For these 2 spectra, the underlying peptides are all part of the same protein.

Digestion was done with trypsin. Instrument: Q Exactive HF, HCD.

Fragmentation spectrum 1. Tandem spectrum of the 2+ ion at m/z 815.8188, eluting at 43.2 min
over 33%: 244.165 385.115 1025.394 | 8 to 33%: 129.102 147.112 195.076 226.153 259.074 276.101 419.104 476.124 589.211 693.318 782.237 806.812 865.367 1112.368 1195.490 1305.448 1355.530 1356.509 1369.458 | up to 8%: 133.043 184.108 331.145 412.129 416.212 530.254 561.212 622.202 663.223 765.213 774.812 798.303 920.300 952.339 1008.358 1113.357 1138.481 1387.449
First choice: QM[Oxidation]C[Carbamidomethyl]GLC[Carbamidomethyl]GDYNGDPK
Confidence in the match: 99%
Peak assignments: 129.102 [y1-H2O], 133.043 [C(cam) immonium], 147.112 [y1], 226.153 [y2-H2O], 244.165 [y2], 259.074 [b2-NH3], 276.101 [b2], 331.145 [C[Carbamidomethyl]GL internal], 416.212 [y4], 419.104 [b3-NH3], 476.124 [b4-NH3], 530.254 [y5], 589.211 [b5-NH3], 693.318 [y6], 806.812 [precursor-H2O 2+], 865.367 [y8], 920.300 [b8-H2O], 1008.358 [y9-NH3], 1025.394 [y9], 1138.481 [y10], 1195.490 [y11], 1355.530 [y12], 1369.458 [b12-H2O]

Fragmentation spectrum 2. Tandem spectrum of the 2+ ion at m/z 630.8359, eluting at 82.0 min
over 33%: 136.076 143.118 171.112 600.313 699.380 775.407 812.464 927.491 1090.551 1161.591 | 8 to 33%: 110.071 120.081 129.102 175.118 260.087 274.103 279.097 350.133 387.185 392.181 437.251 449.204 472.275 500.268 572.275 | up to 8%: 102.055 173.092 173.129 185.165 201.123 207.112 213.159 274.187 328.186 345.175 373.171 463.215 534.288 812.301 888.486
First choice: VAYDLVYYVR
Confidence in the match: 99%
Peak assignments: 136.076 [Y immonium], 143.118 [a2], 171.112 [b2], 175.118 [y1], 185.165 [LV-CO internal], 213.159 [LV internal], 274.187 [y2], 279.097 [YD internal], 328.186 [DLV internal], 350.133 [AYD internal], 392.181 [YDL internal], 437.251 [y3], 449.204 [b4], 463.215 [AYDL internal], 600.313 [y4], 699.380 [y5], 812.464 [y6], 927.491 [y7], 1090.551 [y8], 1161.591 [y9]

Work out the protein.
Mucin-2 (Fcgbp, E9Q9C6, Mus musculus).